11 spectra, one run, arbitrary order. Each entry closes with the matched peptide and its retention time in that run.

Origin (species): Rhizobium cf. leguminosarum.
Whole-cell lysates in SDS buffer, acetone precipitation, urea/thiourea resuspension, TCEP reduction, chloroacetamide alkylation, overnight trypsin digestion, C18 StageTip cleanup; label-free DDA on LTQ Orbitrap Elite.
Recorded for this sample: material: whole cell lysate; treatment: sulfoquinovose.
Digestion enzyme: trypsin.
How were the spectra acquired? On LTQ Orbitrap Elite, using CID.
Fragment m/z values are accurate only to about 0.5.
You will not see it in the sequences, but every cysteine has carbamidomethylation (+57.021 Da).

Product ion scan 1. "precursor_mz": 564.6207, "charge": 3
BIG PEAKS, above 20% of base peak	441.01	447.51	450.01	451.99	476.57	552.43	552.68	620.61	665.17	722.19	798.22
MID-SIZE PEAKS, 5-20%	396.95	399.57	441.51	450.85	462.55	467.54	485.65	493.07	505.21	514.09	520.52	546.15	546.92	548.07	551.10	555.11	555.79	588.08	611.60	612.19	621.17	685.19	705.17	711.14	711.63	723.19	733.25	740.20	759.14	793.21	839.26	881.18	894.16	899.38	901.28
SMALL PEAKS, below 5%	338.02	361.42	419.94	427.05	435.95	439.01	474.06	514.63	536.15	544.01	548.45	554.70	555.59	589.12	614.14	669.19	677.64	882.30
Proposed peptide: DHTIFALTAGNVNYR (confident, 99%)
Marked peaks:
338.02,y2
396.95,y7^2
399.57,b7^2
447.51,y8^2
450.01,b8^2
451.99,y3
476.57,b9-H2O^2
485.65,b9^2
514.09,b10^2
551.10,y4
611.60,b12-H2O^2
614.14,b5
620.61,b12^2
665.17,y5
677.64,b13^2
685.19,b6
705.17,y6-NH3
722.19,y6
723.19,y6 iso1
759.14,b14^2
793.21,y7
798.22,b7
899.38,b8
tR = 64.1 min

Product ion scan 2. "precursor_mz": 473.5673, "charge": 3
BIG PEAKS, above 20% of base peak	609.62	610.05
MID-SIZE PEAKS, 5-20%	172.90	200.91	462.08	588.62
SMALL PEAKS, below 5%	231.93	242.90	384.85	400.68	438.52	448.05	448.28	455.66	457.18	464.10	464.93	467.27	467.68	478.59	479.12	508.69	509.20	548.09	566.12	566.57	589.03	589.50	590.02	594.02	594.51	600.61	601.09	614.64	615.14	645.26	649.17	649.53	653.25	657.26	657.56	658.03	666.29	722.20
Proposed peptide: SLSDYAHLNEAAK (probable, 95%)
Marked peaks:
172.90,a2
200.91,b2
609.62,y11^2
645.26,y6
tR = 38.4 min

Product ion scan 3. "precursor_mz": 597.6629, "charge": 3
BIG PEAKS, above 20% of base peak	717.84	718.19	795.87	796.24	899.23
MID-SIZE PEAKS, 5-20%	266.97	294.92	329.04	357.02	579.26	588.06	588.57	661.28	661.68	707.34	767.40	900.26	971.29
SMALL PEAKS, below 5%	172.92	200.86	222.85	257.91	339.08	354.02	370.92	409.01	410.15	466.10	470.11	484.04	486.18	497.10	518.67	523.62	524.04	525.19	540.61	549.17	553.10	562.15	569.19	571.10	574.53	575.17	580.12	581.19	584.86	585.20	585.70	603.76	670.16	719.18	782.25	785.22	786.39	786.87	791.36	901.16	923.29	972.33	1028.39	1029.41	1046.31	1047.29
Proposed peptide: SLGVIDGIISEPLGGAHR (confident, 99%)
Marked peaks:
172.92,a2
200.86,b2
257.91,b3
294.92,y2-NH3
354.02,y7^2
357.02,b4
518.67,y10^2
585.20,b6
603.76,y12^2
661.28,y13^2
707.34,y7
717.84,y14^2
767.40,y15^2
795.87,y16^2
923.29,y9
tR = 79.4 min

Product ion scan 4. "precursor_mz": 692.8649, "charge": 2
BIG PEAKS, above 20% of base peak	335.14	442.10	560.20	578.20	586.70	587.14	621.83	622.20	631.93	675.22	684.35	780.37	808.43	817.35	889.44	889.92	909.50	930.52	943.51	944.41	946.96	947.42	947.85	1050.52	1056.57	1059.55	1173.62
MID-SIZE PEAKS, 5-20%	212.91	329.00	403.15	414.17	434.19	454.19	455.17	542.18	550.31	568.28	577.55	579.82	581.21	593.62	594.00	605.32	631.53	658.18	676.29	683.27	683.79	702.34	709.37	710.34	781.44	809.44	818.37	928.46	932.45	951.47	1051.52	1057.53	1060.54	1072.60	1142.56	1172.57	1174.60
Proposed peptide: AAWLYAQFVTSK (confident, 99%)
Marked peaks:
329.00,b3
335.14,y3
414.17,a4
434.19,y4
442.10,b4
577.55,a5
581.21,y5
587.14,b5-H2O
605.32,b5
621.83,y10^2
683.79,parent-H2O^2
709.37,y6
710.34,y6 iso1
780.37,y7
781.44,y7 iso1
943.51,y8
944.41,y8 iso1
951.47,b8
1050.52,b9
1051.52,b9 iso1
1056.57,y9
1057.53,y9 iso1
tR = 77.9 min

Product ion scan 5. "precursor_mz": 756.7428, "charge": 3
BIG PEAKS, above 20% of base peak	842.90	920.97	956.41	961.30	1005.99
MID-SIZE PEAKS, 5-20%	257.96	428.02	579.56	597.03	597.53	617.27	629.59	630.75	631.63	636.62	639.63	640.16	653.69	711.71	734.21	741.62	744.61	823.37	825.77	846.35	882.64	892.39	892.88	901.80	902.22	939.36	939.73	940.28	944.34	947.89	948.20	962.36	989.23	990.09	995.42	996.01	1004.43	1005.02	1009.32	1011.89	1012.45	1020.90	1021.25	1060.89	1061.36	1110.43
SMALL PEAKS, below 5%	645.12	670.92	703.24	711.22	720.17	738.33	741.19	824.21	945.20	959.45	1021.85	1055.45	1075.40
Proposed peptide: TGVVAGVYVQAISAFAPHPNAAK (confident, 99%)
Marked peaks:
711.71,y14^2
842.90,y16^2
846.35,b9
892.39,y17^2
920.97,y18^2
956.41,y19^2
1005.99,y20^2
1061.36,b22^2
1110.43,y11
tR = 86.4 min

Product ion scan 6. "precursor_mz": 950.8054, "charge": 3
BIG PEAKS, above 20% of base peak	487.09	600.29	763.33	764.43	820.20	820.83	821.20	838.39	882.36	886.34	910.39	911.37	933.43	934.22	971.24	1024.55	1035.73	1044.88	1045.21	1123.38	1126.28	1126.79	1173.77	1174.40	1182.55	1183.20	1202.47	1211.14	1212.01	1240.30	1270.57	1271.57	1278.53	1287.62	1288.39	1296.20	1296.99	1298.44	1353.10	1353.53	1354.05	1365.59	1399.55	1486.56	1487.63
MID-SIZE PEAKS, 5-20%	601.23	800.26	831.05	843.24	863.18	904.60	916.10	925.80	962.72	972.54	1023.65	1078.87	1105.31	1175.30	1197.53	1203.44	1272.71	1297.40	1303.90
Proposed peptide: GGKPTFAGDEYAGLSESCLFYIGGIIK (confident, 99%)
Marked peaks:
487.09,y5
600.29,y6
763.33,y7
800.26,y14^2
910.39,y8
911.37,y8 iso1
971.24,b19^2
1044.88,b20^2
1105.31,b11-H2O
1123.38,b11
1126.28,b21^2
1182.55,b22^2
1211.14,b23^2
1270.57,y11
1271.57,y11 iso1
1296.20,b25^2
1353.10,b26^2
1399.55,y12
1486.56,y13
1487.63,y13 iso1
tR = 99.8 min

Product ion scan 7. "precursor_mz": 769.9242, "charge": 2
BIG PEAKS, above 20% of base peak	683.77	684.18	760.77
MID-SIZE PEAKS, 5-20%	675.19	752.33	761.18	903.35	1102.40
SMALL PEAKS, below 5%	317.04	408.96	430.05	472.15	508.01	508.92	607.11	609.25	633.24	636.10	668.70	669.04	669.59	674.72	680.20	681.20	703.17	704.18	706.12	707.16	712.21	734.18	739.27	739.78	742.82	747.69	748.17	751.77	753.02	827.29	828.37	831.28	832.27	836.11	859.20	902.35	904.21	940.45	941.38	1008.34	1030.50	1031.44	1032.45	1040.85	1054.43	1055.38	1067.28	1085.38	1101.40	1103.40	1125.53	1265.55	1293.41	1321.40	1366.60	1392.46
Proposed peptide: ATPGSANLFAHLIAR (confident, 99%)
Marked peaks:
609.25,y5
680.20,y6
681.20,y6 iso1
683.77,y13^2
712.21,b8
734.18,y14^2
760.77,parent-H2O^2
827.29,y7
828.37,y7 iso1
831.28,a9
902.35,a10
1054.43,y9
1067.28,b11
1125.53,y10
1293.41,b13
tR = 66.6 min

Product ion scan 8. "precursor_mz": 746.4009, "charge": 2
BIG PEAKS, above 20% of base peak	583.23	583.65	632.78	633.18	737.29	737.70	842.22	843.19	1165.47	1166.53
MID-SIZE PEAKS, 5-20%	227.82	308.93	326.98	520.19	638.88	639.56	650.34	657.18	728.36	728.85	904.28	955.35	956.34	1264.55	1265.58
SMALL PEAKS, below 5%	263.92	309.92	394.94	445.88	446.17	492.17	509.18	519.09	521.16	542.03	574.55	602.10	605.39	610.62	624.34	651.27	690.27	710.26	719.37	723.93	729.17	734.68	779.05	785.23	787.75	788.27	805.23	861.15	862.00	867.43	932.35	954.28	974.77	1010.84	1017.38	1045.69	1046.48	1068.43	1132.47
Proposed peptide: QVVPLIGQDFYGR (confident, 99%)
Marked peaks:
308.93,b3-H2O
326.98,b3
509.18,a5
520.19,b5-NH3
521.16,b5-NH3 iso1
542.03,y4
583.23,y10^2
632.78,y11^2
650.34,b6
651.27,b6 iso1
657.18,y5
690.27,b7-NH3
737.29,parent-H2O^2
785.23,y6
842.22,y7
843.19,y7 iso1
932.35,b9-H2O
955.35,y8
956.34,y8 iso1
1068.43,y9
1165.47,y10
1166.53,y10 iso1
1264.55,y11
1265.58,y11 iso1
tR = 78.5 min

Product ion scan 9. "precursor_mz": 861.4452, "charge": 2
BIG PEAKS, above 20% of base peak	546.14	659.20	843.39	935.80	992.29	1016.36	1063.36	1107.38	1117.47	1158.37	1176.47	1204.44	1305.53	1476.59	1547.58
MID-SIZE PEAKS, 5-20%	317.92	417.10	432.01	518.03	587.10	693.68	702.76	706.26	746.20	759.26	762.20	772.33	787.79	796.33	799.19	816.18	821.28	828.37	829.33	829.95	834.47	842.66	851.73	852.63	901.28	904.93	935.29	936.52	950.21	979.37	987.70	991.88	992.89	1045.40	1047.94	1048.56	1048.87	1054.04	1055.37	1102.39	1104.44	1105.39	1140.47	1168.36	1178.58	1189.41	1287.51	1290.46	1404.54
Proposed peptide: GFLVTSTDELINWAR (confident, 99%)
Marked peaks:
317.92,b3
417.10,b4
432.01,y3
518.03,b5
546.14,y4
587.10,b6-H2O
659.20,y5
702.76,y12^2
706.26,b7
759.26,y13^2
772.33,y6
821.28,b8
901.28,y7
950.21,b9
1016.36,y8
1045.40,b10-H2O
1063.36,b10
1117.47,y9
1158.37,b11-H2O
1176.47,b11
1204.44,y10
1287.51,y11-H2O
1290.46,b12
1305.53,y11
1404.54,y12
1476.59,b13
1547.58,b14
tR = 103.3 min

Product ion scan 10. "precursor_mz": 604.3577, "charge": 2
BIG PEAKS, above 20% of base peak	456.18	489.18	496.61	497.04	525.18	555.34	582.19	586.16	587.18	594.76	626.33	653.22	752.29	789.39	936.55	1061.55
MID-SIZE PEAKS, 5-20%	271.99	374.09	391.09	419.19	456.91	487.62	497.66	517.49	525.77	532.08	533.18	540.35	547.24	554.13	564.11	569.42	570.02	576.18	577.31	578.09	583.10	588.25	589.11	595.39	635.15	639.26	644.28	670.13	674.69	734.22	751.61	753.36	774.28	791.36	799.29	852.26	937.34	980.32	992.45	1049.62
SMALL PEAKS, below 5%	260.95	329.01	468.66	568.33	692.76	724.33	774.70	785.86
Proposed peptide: SAIFYAVPIVK (confident, 99%)
Marked peaks:
271.99,b3
391.09,a4
419.19,b4
456.18,y4
468.66,y8^2
525.18,y9^2
555.34,y5
564.11,b5-H2O
582.19,b5
583.10,b5 iso1
595.39,parent-H2O^2
626.33,y6
635.15,b6-H2O
653.22,b6
724.33,a7
734.22,b7-H2O
752.29,b7
753.36,b7 iso1
789.39,y7
936.55,y8
1049.62,y9
1061.55,b10
tR = 76.8 min

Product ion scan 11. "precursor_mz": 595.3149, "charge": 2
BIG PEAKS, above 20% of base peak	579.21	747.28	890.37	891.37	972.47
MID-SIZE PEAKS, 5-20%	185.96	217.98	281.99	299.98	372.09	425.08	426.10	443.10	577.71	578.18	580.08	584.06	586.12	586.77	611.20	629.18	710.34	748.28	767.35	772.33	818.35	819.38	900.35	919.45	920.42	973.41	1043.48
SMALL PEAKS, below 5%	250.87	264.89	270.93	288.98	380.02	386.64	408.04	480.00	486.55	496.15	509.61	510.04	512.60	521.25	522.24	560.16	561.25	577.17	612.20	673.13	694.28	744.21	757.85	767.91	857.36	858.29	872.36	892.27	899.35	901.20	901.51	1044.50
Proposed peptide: GGGKPVDVFDAK (confident, 99%)
Marked peaks:
217.98,y2
281.99,b4-H2O
299.98,b4
380.02,b5-NH3
496.15,b6
579.21,y5
580.08,y5 iso1
586.12,parent-H2O^2
611.20,b7
612.20,b7 iso1
694.28,y6
710.34,b8
857.36,b9
872.36,y8-H2O
890.37,y8
891.37,y8 iso1
972.47,b10
973.41,b10 iso1
1043.48,b11
1044.50,b11 iso1
tR = 28.5 min